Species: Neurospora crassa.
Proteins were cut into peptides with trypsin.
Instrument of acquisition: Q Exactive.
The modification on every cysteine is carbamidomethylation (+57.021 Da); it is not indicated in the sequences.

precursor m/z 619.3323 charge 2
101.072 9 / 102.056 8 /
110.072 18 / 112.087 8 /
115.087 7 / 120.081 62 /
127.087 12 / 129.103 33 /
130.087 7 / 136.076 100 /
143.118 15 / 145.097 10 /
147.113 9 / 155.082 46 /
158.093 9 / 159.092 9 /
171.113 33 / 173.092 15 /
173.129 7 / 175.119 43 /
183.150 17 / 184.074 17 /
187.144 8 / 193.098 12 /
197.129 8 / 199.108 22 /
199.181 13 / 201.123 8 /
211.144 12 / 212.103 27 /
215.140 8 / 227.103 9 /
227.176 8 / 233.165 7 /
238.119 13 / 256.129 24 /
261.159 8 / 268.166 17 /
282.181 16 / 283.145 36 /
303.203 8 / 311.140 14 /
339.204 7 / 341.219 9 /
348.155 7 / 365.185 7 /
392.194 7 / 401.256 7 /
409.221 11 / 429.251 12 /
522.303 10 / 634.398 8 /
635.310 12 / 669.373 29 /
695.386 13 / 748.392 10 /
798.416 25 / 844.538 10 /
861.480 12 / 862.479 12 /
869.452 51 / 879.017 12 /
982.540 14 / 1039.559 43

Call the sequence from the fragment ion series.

The precursor ion at m/z 619.3323 carries charge 2+, so its neutral mass is 1236.650 Da.

y series, C-terminal residue first, counted from water plus a proton (19.018):
y1 175.119: +156.101 = R
y3 409.221: +234.102 = a gap that may be A + Y, or F + S, or H + P (this step gives no order)
y4 522.303: +113.082 = L/I
y5 669.373: +147.070 = F
y6 798.416: +129.043 = E
y7 869.452: +71.036 = A
y8 982.540: +113.088 = L/I
y9 1039.559: +57.019 = G
How far from the last y ion to MH+? 198.10 = a gap that may be P + T (this step gives no order)

Stepping through the b ions from the N-terminus, beginning from a proton (1.007):
b2 199.108: +198.101 = a gap that may be P + T (this step gives no order)
b3 256.129: +57.021 = G

That gives [gap 198.101]GLAEFL[gap 234.102]R; these steps do not settle the rest. Leu and Ile weigh the same, so both are written L.

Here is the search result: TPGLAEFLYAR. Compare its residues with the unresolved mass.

198.101 Da is TP, whose residues add up to 198.100.
234.102 Da is YA, whose residues add up to 234.100.
Calculated mass 1236.650 Da; observed 1236.650 Da.

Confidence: confident
Interpreted peaks:
102.056 → imm. E
112.087 → imm. R-NH3
120.081 → imm. F
127.087 → internal PG-CO
136.076 → imm. Y
155.082 → internal PG
158.093 → y1-NH3
171.113 → a2
175.119 → y1
199.108 → b2
233.165 → internal FL-CO
238.119 → b3-H2O
256.129 → b3
261.159 → internal FL
268.166 → internal PGL
339.204 → internal PGLA
348.155 → internal AEF
392.194 → y3-NH3
409.221 → y3
522.303 → y4
669.373 → y5
798.416 → y6
869.452 → y7
982.540 → y8
1039.559 → y9